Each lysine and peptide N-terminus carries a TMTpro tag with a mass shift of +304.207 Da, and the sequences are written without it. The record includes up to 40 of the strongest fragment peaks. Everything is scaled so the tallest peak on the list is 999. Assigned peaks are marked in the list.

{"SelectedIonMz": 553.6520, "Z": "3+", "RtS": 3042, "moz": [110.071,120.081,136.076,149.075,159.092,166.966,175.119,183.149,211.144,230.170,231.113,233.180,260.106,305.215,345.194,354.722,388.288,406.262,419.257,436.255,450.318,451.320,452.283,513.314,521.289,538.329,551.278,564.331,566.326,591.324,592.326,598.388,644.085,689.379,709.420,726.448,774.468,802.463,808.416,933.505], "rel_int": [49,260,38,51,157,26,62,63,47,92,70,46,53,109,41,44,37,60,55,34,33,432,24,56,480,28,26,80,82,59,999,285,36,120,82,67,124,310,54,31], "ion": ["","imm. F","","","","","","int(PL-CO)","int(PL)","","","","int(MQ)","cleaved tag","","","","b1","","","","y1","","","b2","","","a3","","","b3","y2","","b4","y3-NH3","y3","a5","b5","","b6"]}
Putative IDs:
#1 TDAPLMQFK [99%]
Mods: only the fixed ones | Elemental formula: C63[13C]14H125N13[15N]4O20S | Theoretical neutral mass: 1657.9359 Da | Precursor mass error: -1.0 ppm | Intensity explained: 75% | Bond coverage: 8 of 8 | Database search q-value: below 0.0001 | From protein: tRNA (guanine(27)-N(2))-dimethyltransferase (TRMT1L, Q7Z2T5) | Residues: 677-685 | Order taken from the database: none

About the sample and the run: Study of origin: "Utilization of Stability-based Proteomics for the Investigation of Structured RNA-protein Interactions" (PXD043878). Derived from Homo sapiens. Experimental condition: strain: LNCaP; material: nuclear lysate. The proteins underwent trypsin digestion. Fragment spectra were generated by HCD and measured on Orbitrap Exploris 480.